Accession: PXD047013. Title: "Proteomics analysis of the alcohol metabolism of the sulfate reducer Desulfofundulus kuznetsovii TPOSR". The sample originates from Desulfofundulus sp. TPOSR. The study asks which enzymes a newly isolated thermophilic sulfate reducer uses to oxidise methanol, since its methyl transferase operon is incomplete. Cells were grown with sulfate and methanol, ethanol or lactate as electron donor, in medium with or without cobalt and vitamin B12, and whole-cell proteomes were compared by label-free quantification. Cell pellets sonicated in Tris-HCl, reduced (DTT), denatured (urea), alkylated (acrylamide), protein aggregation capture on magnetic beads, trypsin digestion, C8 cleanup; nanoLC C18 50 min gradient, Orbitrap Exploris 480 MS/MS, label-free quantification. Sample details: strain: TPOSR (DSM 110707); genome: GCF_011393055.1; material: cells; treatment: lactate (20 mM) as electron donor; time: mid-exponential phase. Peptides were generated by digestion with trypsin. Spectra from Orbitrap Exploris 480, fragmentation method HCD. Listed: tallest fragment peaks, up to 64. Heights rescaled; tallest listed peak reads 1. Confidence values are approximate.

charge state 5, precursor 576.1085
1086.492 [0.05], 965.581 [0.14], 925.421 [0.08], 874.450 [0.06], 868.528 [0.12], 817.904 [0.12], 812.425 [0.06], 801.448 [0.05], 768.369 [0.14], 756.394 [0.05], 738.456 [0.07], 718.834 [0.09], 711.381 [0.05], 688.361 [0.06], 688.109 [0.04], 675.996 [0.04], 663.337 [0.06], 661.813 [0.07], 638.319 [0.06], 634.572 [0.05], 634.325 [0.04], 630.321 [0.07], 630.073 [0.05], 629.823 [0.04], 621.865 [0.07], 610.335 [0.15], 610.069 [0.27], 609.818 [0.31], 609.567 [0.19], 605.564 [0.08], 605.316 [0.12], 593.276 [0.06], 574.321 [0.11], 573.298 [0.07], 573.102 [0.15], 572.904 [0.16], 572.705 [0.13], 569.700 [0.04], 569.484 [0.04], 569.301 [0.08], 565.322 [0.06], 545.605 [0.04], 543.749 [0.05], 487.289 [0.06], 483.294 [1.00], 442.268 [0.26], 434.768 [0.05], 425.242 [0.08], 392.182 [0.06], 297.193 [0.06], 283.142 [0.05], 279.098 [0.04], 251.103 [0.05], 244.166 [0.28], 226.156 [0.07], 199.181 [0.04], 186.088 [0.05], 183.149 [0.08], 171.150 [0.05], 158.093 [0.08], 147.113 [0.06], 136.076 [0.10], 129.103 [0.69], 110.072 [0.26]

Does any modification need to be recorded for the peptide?
No, none.

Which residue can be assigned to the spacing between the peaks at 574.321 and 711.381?
Gap: 137.060 | Match: histidine (H) | Residue mass: 137.059

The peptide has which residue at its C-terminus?
The residue is lysine (K).

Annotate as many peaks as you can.
  147.11 y1 +K
  244.17 y2 +P
  487.29 y5 +GSV
  574.32 y6 +S
  711.38 y7 +H
  1086.49 y10 +EMD
  543.75 y10(2+)
  661.81 y12(2+) +HV
  718.83 y13(2+) +N
  768.37 y14(2+) +V
  817.90 y15(2+) +V
  545.61 y15(3+)
  874.45 y16(2+) +L
  676.00 y18(3+) +DY
  756.39 y20(3+) +KI
  812.43 y22(3+) +PA
  442.27 b4
  738.46 b7 +PAK
  565.32 b10(2+) +IDY
  621.87 b11(2+) +L
  129.10 y1-18
  226.16 y2-18
  425.24 b4-17
  572.71 prec-17(5+)
  297.19 internal PAK
  392.18 internal IDY
  110.07 immonium H
  136.08 immonium Y
  572.90 prec-17(5+)+i
  573.10 prec-17(5+)+2i
  573.30 prec-17(5+)+3i

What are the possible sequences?
KVVDPAKIDYLVVNHVEMDHSGSVPK
Probability correct: 99%
Next best: nothing close